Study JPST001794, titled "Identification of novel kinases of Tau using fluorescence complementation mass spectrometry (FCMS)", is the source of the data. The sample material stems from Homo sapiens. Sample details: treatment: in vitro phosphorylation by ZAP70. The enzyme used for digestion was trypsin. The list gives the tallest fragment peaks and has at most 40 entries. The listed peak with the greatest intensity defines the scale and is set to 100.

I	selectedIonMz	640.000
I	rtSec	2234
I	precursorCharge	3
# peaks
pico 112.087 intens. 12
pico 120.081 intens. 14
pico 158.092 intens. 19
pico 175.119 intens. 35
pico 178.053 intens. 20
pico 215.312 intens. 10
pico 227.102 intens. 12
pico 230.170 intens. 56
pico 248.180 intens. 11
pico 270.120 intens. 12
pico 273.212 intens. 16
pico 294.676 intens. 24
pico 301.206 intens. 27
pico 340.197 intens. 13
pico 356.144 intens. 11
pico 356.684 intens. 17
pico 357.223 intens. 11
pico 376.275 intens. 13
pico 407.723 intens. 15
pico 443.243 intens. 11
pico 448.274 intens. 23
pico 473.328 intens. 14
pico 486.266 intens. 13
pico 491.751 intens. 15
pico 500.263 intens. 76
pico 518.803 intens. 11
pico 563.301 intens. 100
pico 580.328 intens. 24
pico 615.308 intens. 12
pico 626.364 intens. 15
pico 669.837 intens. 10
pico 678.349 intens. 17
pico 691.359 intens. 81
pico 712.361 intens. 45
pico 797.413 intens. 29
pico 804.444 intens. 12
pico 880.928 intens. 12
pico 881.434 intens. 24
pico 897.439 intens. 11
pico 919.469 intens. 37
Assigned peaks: y1 (175.12), b8-17 (797.41), y1-17 (158.09), b8^2+ (407.72), b3-17 (340.20), imm R-17 (112.09), b3 (357.22), b9^2+ (443.24)
Match: LSRGLSEAAGQTAQMLER [low]